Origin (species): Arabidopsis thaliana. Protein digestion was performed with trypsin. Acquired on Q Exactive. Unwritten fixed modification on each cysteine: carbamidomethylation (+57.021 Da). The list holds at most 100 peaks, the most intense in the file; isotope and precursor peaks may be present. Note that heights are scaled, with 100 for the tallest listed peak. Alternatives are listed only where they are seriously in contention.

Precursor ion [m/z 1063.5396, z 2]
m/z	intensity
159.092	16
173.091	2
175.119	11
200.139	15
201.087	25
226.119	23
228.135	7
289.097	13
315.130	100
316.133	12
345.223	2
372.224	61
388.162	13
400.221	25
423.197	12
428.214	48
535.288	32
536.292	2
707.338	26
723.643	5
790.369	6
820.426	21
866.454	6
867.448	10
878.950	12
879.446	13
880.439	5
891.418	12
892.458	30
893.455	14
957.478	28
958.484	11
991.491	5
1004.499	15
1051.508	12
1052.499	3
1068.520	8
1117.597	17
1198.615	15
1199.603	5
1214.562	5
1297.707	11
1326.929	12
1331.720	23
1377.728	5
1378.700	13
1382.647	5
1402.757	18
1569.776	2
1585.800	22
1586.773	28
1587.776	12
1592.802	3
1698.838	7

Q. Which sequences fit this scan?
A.
1) AENLICQVLQHLGDYPQK: 99%

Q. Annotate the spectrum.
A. b3 at 315.13 | y3 at 372.22 | b4 at 428.21 | y4 at 535.29 | y8 at 957.48 | y6 at 707.34 | a4 at 400.22 | b2 at 201.09 | int. PQ at 226.12 | y13 at 1585.80 | y7 at 820.43 | y10 at 1198.62 | int. NL-CO at 200.14 | int. CQ at 289.10 | int. CQV at 388.16 | b3 isotope at 316.13 | int. HLGD at 423.20 | y11 at 1297.71 | y8 isotope at 958.48 | y9-NH3 at 1068.52 | int. NL at 228.14 | y4 isotope at 536.29 | a2 at 173.09
Likely interfering peptide: GYYNDLATLLLTTNDDAVR (2+), giving y1 at 175.12 | y3 at 345.22 | y7 at 790.37 | y8 at 891.42 | y9 at 1004.50 | y12 at 1331.72 | y13 at 1402.76